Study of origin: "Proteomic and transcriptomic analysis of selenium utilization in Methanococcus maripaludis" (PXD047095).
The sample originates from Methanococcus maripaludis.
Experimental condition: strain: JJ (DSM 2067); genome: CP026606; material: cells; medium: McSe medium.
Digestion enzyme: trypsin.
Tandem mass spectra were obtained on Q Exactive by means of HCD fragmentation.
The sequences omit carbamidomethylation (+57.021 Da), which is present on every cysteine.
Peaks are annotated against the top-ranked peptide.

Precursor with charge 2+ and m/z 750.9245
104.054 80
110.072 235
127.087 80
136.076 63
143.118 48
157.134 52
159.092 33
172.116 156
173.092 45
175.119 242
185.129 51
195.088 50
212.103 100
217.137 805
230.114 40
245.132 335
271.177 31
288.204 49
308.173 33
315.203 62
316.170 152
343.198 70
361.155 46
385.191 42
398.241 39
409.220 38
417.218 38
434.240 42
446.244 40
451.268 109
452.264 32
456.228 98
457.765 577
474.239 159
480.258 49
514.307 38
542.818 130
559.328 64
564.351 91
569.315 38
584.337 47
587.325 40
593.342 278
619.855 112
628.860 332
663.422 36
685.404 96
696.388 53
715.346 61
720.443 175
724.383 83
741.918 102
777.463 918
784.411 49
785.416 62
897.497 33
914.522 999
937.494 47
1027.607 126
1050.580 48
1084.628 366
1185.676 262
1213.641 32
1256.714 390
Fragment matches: 175.119 y1 +R, 288.204 y2 +I, 451.268 y3 +Y, 564.351 y4 +I, 663.422 y5 +V, 720.443 y6 +G, 777.463 y7 +G, 914.522 y8 +H, 457.765 y8^2, 1027.607 y9 +I, 514.307 y9^2, 1084.628 y10 +G, 542.818 y10^2, 1185.676 y11 +T, 593.342 y11^2, 1256.714 y12 +A, 628.860 y12^2, 685.404 y13^2 +I, 245.132 b2 +MI, 316.170 b3 +A, 417.218 b4 +T, 474.239 b5 +G, 587.325 b6 +I, 724.383 b7 +H, 937.494 b10 +GGV, 1050.580 b11 +I, 1213.641 b12 +Y, 271.177 y2-NH3, 434.240 y3-NH3, 897.497 y8-NH3, 584.337 y11-H2O^2, 619.855 y12-H2O^2, 456.228 b5-H2O, 569.315 b6-H2O, 217.137 a2, 446.244 a5, 559.328 a6, 696.388 a7, 741.918 parent-H2O^2, 157.134 internal-IA-CO, 173.092 internal-AT, 185.129 internal-IA, 195.088 internal-HG, 212.103 internal-ATG-H2O, 230.114 internal-ATG, 308.173 internal-GIH, 343.198 internal-IATG, 409.220 internal-TGIH, 104.054 immonium M, 110.072 immonium H, 136.076 immonium Y
Top hit: MIATGIHGGVIYIR, almost certain
Molecular formula: C68H113N19O17S
Theoretical neutral mass: 1499.8283 Da
Error: +4.1 ppm
Intensity explained: 92%
Cleavages seen: 13 of 13
Residues whose order the peaks leave open: none